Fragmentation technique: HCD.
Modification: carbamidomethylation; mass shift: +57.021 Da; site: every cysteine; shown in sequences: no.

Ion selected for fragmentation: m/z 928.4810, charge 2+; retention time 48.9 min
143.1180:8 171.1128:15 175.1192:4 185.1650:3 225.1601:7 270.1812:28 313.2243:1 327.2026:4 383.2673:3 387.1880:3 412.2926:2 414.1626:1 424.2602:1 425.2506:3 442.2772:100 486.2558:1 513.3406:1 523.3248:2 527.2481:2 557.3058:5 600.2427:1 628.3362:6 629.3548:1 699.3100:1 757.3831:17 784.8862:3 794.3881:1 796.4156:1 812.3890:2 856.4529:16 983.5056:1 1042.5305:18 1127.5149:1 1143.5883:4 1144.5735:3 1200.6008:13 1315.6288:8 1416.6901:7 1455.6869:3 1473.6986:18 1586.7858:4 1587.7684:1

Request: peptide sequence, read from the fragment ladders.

Precursor neutral mass is 1854.947 Da (m/z 928.4810, charge state 2+).

The y ladder begins at 19.018 (water plus a proton) and is read from the C-terminus:
y1 175.1192: +156.1014 = R
y ion 442.2772: +267.1580 = an unassigned stretch
y ion 557.3058: +115.0286 = D
y ion 628.3362: +71.0304 = A
y ion 757.3831: +129.0469 = E
y ion 856.4529: +99.0698 = V
y ion 1042.5305: +186.0776 = W
y ion 1143.5883: +101.0578 = T
y ion 1200.6008: +57.0125 = G
y ion 1315.6288: +115.0280 = tentatively D
y ion 1473.6986: +158.0698 = a gap, perhaps A + S, or G + T
y ion 1586.7858: +113.0872 = L/I
How far from the last y ion to MH+? 269.17 = a gap, perhaps L/I + R

The b-ion series, read from the N-terminus, with a start of 1.007 (one proton):
b2 171.1128: +170.1055 = a gap, perhaps A + V, or G + L/I
b3 270.1812: +99.0684 = V
b4 383.2673: +113.0861 = L/I

Sequence with mass gaps: <gap 170.1055>VL<gap 158.0698><gap 115.0280>GTWVEAD<gap 267.1580>R. Mass does not tell L from I, so L stands for either.

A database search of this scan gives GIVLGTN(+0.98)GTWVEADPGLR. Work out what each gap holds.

Gap 170.1055 -> GI (170.106)
Gap 158.0698 -> GT (158.069)
Gap 115.0280 -> N(+0.98) (115.027)
Gap 267.1580 -> PGL (267.158)
Total: 1854.948 Da calculated, 1854.947 Da from the precursor.

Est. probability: 99%
Matched peaks: 143.1180 a2 | 171.1128 b2 | 175.1192 y1 | 270.1812 b3 | 383.2673 b4 | 387.1880 internal-LGTN(+0.98) | 425.2506 y4-NH3 | 442.2772 y4 | 523.3248 b6-H2O | 557.3058 y5 | 628.3362 y6 | 757.3831 y7 | 784.8862 y15-H2O++ | 796.4156 b9-H2O | 856.4529 y8 | 1042.5305 y9 | 1143.5883 y10 | 1200.6008 y11 | 1315.6288 y12 | 1455.6869 y14-H2O | 1473.6986 y14 | 1586.7858 y15